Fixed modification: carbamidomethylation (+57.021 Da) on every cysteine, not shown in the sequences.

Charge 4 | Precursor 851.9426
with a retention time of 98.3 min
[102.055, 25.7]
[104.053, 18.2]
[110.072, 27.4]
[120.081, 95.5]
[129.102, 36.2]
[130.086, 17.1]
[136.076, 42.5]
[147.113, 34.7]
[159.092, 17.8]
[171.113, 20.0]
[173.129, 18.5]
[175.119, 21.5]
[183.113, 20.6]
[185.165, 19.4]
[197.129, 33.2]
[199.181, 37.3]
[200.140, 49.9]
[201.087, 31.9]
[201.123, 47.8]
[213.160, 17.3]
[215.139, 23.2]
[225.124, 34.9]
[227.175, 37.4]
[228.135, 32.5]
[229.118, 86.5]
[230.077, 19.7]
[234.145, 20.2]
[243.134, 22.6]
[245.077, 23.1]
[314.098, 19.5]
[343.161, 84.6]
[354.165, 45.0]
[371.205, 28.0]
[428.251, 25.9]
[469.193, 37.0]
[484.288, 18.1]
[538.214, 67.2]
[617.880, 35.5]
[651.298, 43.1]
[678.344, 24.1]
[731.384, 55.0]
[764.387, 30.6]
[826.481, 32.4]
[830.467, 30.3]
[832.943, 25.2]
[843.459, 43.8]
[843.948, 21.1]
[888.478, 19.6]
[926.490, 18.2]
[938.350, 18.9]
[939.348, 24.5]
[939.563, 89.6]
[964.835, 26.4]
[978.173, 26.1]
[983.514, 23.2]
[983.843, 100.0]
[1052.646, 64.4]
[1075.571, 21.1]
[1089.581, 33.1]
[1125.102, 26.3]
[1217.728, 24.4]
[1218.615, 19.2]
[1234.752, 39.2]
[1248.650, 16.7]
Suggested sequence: LDNLGN(deam)DLSNVVDKLEPVLHEGLETVDNTLK (40%) or LDNLGNDLSN(deam)VVDKLEPVLHEGLETVDNTLK (30%) or LDNLGNDLSNVVDKLEPVLHEGLETVDNTLK isolated at M+1 (15%)
From protein: BPI fold-containing family A member 2 (BPIFA2, Q96DR5) | Position in protein: 22-52 | Protein's organism: Homo sapiens | Measured neutral mass: 3403.741 Da
Annotated peaks for the leading candidate:
[102.055, 25.7] = imm(E)
[104.053, 18.2] = ?
[110.072, 27.4] = imm(H)
[120.081, 95.5] = ?
[129.102, 36.2] = y1-18
[130.086, 17.1] = y1-17
[136.076, 42.5] = ?
[147.113, 34.7] = y1
[159.092, 17.8] = ?
[171.113, 20.0] = ?
[173.129, 18.5] = ?
[175.119, 21.5] = ?
[183.113, 20.6] = ?
[185.165, 19.4] = ?
[197.129, 33.2] = ?
[199.181, 37.3] = ?
[200.140, 49.9] = ?
[201.087, 31.9] = ?
[201.123, 47.8] = a2
[213.160, 17.3] = ?
[215.139, 23.2] = ?
[225.124, 34.9] = ?
[227.175, 37.4] = ?
[228.135, 32.5] = ?
[229.118, 86.5] = b2
[230.077, 19.7] = ?
[234.145, 20.2] = ?
[243.134, 22.6] = ?
[245.077, 23.1] = ?
[314.098, 19.5] = ?
[343.161, 84.6] = b3
[354.165, 45.0] = ?
[371.205, 28.0] = ?
[428.251, 25.9] = ?
[469.193, 37.0] = ?
[484.288, 18.1] = ?
[538.214, 67.2] = ?
[617.880, 35.5] = ?
[651.298, 43.1] = ?
[678.344, 24.1] = y12^2
[731.384, 55.0] = ?
[764.387, 30.6] = ?
[826.481, 32.4] = ?
[830.467, 30.3] = ?
[832.943, 25.2] = y15^2
[843.459, 43.8] = ?
[843.948, 21.1] = ?
[888.478, 19.6] = ?
[926.490, 18.2] = y25^3
[938.350, 18.9] = ?
[939.348, 24.5] = ?
[939.563, 89.6] = ?
[964.835, 26.4] = y26^3
[978.173, 26.1] = ?
[983.514, 23.2] = ?
[983.843, 100.0] = y27^3
[1052.646, 64.4] = ?
[1075.571, 21.1] = y19^2
[1089.581, 33.1] = y10
[1125.102, 26.3] = y20^2
[1217.728, 24.4] = ?
[1218.615, 19.2] = y11
[1234.752, 39.2] = ?
[1248.650, 16.7] = ?

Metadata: Sample organism: Homo sapiens. Experimental condition: material: saliva; clinical group: healthy; fraction: 8. MS2 fragmentation method: HCD.